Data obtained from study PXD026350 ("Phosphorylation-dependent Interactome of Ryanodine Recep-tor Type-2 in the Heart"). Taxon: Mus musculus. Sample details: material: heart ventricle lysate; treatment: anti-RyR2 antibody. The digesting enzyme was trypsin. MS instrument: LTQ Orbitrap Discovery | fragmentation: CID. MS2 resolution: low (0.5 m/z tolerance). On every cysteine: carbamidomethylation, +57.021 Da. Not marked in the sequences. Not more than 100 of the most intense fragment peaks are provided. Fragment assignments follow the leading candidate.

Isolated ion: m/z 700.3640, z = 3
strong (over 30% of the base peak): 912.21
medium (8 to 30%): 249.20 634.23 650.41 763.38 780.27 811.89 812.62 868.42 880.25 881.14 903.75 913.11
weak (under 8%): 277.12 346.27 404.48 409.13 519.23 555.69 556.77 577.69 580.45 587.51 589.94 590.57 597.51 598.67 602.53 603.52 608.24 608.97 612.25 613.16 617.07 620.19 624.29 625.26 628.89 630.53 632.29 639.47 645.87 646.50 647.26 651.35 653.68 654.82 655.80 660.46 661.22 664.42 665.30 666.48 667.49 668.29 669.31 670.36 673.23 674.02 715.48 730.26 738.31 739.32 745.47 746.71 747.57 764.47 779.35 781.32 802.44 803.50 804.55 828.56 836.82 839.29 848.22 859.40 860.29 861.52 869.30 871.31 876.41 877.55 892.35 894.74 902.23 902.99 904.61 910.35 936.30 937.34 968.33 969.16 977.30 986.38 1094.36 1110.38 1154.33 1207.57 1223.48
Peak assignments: 519.23 is y4, 650.41 is y5 +M, 763.38 is y6 +L, 876.41 is y7 +L, 811.89 is y13 2+, 912.21 is y15 2+ +SL, 277.12 is b2 +YL, 624.29 is b5 +SLM(+15.99), 868.42 is b7 +ED, 745.47 is y6-H2O, 249.20 is a2, 903.75 is b15-H2O 2+ or y15-NH3 2+, 651.35 is y5 M+1, 764.47 is y6 M+1, 877.55 is y7 M+1
Peptide call: YLSLM(+15.99)EDKNLLLMDKEK
Certainty: 0.98
Modifications: oxidation on M5
Calculated mass: 2098.0690 Da
Bonds covered: 8 of 16
From protein: Ryanodine receptor 2 (Ryr2, E9Q401)
Protein positions: 305-321
Residues whose order the peaks leave open: Y1-L2, S3-L4, E6-D7, K8-L10, D14-K17